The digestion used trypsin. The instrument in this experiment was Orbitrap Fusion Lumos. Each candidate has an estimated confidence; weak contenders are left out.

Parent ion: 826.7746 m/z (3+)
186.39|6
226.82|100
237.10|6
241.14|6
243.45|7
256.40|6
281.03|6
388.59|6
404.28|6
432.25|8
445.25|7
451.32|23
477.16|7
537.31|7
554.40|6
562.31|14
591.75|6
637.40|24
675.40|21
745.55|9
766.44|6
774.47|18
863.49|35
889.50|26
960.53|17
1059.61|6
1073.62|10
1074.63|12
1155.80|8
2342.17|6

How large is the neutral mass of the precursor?
Neutral mass = 3 × (m/z − 1.00728) = 2477.302 Da.

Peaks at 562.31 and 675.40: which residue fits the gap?
With a residue mass of 113.08, leucine or isoleucine (L/I) matches the gap of 113.09.

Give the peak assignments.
[(451.32, "y1"), (637.40, "y2"), (766.44, "y3"), (863.49, "y4"), (432.25, "y4 2+"), (562.31, "b3"), (675.40, "b4"), (774.47, "b5"), (889.50, "b6"), (960.53, "b7"), (1073.62, "b8"), (1074.63, "b8 iso1")]

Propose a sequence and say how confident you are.
(+304.21)-AADLVDALGQENNPEWK(+304.21)
How sure: very strong
Could also be: none found

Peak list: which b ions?
b3, b4, b5, b6, b7 and b8.

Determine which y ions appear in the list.
y1, y2, y3 and y4.